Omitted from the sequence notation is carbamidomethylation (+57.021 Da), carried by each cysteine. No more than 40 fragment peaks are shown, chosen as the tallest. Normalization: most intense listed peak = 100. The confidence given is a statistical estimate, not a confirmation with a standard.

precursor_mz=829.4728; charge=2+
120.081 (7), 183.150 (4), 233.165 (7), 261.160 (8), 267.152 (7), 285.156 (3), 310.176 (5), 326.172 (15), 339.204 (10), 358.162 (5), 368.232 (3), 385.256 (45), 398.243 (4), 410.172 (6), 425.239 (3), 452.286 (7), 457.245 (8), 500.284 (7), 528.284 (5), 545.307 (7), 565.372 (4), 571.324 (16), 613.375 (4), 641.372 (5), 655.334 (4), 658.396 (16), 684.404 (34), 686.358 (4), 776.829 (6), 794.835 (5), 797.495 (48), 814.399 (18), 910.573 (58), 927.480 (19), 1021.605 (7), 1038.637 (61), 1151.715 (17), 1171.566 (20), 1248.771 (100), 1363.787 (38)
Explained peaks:
mz,ion
385.26,y3
500.28,y4
571.32,y5
684.40,y6
797.50,y7
910.57,y8
1038.64,y9
1151.72,y10
1248.77,y11
1363.79,y12
410.17,b3
368.23,y3-NH3
1021.61,y9-NH3
267.15,a2
326.17,int(DPL)
339.20,int(PLQ)
452.29,int(PLQL)
565.37,int(PLQLL)
120.08,imm. F
Leading candidate: FFDPLQLLIADPIR
How sure: 99%
Mods: none; Cleavages seen: 10 of 13; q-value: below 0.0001; Observed mass: 1656.931 Da; Stretches of unproven order: P12-R14
Probable co-eluting peptide: IFVANLPLDVTENELEDLFYK [z=3] - b2 261.16, y2 310.18, y3 457.25, b5 545.31, b6 658.40, y6 814.40, y7 927.48

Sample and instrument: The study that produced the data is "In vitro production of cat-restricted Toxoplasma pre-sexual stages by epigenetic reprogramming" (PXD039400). The study's record names Homo sapiens and Toxoplasma gondii RH. Digest: trypsin. MS used: Q Exactive HF.